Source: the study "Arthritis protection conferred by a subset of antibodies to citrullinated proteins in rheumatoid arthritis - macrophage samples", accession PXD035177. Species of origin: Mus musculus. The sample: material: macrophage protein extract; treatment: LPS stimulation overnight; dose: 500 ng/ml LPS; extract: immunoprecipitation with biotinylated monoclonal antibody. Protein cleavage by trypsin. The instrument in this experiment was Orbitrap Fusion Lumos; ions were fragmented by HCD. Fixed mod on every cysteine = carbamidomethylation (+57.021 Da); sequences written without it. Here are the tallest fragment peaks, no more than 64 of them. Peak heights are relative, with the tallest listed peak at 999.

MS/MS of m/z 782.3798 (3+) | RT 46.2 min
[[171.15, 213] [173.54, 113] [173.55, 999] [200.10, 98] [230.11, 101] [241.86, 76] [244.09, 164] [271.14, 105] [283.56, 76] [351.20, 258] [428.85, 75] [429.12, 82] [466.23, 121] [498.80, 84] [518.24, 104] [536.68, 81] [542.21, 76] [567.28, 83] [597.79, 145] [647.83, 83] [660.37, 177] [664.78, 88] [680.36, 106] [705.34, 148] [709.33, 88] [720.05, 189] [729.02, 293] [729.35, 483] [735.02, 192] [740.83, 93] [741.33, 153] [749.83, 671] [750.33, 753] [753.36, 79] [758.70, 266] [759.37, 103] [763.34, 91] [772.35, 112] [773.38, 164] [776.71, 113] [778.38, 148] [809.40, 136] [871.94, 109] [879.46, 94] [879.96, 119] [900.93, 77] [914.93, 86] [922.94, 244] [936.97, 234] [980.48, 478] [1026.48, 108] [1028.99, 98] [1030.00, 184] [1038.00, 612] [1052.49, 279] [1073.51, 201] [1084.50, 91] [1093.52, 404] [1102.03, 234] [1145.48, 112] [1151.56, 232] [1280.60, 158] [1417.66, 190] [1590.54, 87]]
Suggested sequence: AAQDSDLVKHEVDQELTDGFK [99%]
Molecular formula: C100H157N27O38; Monoisotopic mass: 2344.1183 Da; Error: -0.3 ppm; Explained intensity: 42%; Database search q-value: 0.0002; From protein: Torsin-1A-interacting protein 1 (Tor1aip1, Q921T2); Residues: 462-482; Taxon: Mus musculus
Assigned peaks: 271.14 -> b(3), 351.20 -> y(3), 466.23 -> y(4), 518.24 -> y(9)-NH3(2+), 567.28 -> y(5), 597.79 -> b(11)(2+), 680.36 -> y(6), 709.33 -> y(12)(2+), 735.02 -> y(19)(3+), 758.70 -> y(20)(3+), 773.38 -> y(13)(2+), 776.71 -> precursor-NH3(3+), 809.40 -> y(7), 879.46 -> y(15)(2+), 879.96 -> y(15)(2+) 13C, 936.97 -> y(16)(2+), 980.48 -> y(17)(2+), 1026.48 -> b(19)(2+), 1028.99 -> y(18)-H2O(2+), 1038.00 -> y(18)(2+), 1052.49 -> y(9), 1093.52 -> y(19)-NH3(2+), 1102.03 -> y(19)(2+), 1151.56 -> y(10), 1280.60 -> y(11), 1417.66 -> y(12)